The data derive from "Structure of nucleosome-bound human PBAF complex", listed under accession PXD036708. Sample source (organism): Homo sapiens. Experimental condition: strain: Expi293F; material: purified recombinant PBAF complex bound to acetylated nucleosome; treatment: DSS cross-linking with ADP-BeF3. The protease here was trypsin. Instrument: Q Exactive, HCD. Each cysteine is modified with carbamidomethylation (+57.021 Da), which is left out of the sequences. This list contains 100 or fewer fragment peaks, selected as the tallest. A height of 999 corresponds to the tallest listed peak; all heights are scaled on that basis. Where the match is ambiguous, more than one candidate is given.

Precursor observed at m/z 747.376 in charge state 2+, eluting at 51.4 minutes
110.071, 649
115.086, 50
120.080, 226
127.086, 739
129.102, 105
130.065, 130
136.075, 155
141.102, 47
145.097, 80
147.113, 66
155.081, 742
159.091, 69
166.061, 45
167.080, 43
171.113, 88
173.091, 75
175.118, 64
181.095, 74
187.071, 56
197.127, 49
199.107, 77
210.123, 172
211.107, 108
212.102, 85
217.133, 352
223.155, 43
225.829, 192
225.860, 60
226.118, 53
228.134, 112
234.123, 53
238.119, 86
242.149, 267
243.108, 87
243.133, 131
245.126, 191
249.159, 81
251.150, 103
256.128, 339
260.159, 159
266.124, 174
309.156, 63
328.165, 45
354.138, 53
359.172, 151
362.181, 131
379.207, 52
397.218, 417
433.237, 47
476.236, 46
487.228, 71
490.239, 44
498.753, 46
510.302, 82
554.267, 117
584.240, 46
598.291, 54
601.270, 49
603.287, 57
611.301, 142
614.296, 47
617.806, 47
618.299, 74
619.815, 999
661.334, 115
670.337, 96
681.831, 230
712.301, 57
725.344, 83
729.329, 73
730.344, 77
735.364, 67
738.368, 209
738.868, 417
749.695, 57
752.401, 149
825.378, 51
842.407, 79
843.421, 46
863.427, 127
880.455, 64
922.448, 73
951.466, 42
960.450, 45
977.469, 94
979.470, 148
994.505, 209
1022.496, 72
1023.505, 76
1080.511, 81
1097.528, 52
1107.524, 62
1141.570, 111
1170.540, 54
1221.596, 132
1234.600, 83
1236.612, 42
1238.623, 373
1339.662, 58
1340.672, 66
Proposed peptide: GPTPFNQNQLHQL - 99%
Calculated monoisotopic mass: 1492.7423 Da; Explained intensity: 71%; Source protein: SWI/SNF-related matrix-associated actin-dependent regulator of chromatin subfamily A member 4 (SMARCA4, P51532); Position in protein: 168-180; Protein's organism: Homo sapiens; Observed mass: 1492.737 Da; Specificity: one end was not made by the enzyme; Order not fixed by the main ion series: G1-P2, N8-Q9
Interpreted peaks:
110.071	imm. H
120.080	imm. F
127.086	a2
155.081	b2
171.113	internal-PT-CO
181.095	internal-PT-H2O
199.107	internal-PT
217.133	internal-PF-CO
223.155	internal-LH-CO
228.134	a3
238.119	b3-H2O
242.149	y2-H2O
243.108	internal-NQ
243.133	y2-NH3
245.126	internal-PF
251.150	internal-LH
256.128	b3
260.159	y2
266.124	internal-HQ
359.172	internal-PFN
379.207	y3-H2O
397.218	y3
487.228	internal-PFNQ
510.302	y4
601.270	internal-PFNQN
611.301	y10-NH3(2+)
614.296	b6
617.806	b11(2+)
619.815	y10(2+)
661.334	y11-H2O(2+)
670.337	y11(2+)
681.831	b12(2+)
729.329	internal-PFNQNQ
738.368	p-H2O(2+)
738.868	p-NH3(2+)
752.401	y6
863.427	y7-NH3
880.455	y7
977.469	y8-NH3
994.505	y8
1080.511	b10-NH3
1097.528	b10
1141.570	y9
1221.596	y10-NH3
1234.600	b11
1238.623	y10
1339.662	y11
1340.672	y11+i